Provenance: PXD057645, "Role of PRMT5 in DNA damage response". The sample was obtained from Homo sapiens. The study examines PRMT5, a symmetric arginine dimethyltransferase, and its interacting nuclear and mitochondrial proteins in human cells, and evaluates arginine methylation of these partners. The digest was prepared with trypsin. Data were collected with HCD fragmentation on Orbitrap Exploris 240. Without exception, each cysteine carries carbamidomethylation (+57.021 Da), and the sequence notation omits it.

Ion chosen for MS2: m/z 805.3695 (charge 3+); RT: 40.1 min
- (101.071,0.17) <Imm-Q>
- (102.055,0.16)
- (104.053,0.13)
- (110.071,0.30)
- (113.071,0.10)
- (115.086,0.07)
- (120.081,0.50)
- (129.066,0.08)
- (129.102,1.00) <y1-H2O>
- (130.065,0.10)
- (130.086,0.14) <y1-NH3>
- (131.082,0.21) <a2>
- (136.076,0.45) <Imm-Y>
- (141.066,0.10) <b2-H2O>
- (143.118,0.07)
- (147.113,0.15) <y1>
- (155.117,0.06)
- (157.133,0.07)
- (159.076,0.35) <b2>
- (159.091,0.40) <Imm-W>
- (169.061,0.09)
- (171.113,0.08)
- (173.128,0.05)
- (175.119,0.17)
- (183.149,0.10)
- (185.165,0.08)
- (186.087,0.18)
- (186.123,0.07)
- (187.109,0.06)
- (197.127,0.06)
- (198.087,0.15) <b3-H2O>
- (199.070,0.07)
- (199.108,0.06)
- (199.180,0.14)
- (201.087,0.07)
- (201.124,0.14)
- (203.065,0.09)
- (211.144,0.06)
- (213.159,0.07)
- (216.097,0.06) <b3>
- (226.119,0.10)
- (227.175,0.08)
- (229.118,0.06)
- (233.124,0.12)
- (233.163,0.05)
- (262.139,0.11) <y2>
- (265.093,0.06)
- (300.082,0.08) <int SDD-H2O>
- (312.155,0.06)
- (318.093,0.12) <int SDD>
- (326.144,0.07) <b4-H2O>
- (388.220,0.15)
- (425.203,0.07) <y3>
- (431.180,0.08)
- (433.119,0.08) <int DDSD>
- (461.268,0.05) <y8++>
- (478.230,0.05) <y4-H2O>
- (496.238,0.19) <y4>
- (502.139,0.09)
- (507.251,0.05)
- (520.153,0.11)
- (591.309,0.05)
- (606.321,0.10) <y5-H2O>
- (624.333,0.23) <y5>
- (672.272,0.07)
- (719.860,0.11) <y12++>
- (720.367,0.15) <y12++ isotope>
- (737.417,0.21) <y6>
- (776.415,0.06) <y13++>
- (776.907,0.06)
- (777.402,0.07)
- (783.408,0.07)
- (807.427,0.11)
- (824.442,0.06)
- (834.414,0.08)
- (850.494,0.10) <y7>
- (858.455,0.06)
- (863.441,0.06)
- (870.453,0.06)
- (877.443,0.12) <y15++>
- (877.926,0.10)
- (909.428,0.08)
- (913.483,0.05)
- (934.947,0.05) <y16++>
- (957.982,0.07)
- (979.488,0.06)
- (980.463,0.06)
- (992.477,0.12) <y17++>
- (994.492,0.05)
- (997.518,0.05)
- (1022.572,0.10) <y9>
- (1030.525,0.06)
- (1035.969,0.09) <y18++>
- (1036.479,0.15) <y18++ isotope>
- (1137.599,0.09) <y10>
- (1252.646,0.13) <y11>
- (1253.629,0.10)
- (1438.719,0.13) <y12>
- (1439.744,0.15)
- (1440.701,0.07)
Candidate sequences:
1) GTGQSDDSDIWDDTALIKAYDK (0.99)
PTMs: none; Chemical formula: C103H156N26O41; Precursor mass error: -2.3 ppm; Intensity explained: 50%; Cleavages seen: 19 of 21; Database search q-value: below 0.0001; Protein match: Survival motor neuron protein (SMN1, Q16637); Residues: 24-45; Species: Homo sapiens; Neutral mass: 2413.087 Da